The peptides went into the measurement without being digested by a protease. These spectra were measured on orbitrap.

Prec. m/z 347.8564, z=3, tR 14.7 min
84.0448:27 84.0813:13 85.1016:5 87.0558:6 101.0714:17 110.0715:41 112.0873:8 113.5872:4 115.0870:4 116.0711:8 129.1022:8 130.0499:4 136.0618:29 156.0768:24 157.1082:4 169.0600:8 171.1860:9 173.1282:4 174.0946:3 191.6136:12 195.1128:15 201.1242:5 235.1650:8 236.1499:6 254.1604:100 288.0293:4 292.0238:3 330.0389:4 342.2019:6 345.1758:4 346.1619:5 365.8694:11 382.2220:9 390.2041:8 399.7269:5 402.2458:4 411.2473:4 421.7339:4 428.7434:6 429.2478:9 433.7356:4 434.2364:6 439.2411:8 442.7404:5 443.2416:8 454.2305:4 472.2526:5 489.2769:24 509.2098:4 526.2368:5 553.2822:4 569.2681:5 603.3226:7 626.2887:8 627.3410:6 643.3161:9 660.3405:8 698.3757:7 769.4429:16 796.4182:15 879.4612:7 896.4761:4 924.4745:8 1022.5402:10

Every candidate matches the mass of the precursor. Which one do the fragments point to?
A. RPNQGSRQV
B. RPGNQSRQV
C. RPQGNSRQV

Choice C (RPQGNSRQV).

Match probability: 99%
Annotation: 254.1604 = b2, 84.0448 = immonium Q-NH3, 489.2769 = y4, 101.0714 = immonium Q, 796.4182 = b7, 191.6136 = b3 2+, 643.3161 = y6-NH3, 382.2220 = b3, 439.2411 = b4, 390.2041 = b7-NH3 2+, 660.3405 = y6, 112.0873 = immonium R-NH3, 924.4745 = b8, 603.3226 = y5, 87.0558 = immonium N, 236.1499 = b2-H2O, 472.2526 = y4-NH3, 402.2458 = y3, 553.2822 = b5, 454.2305 = b8-NH3 2+, 896.4761 = a8, 411.2473 = a4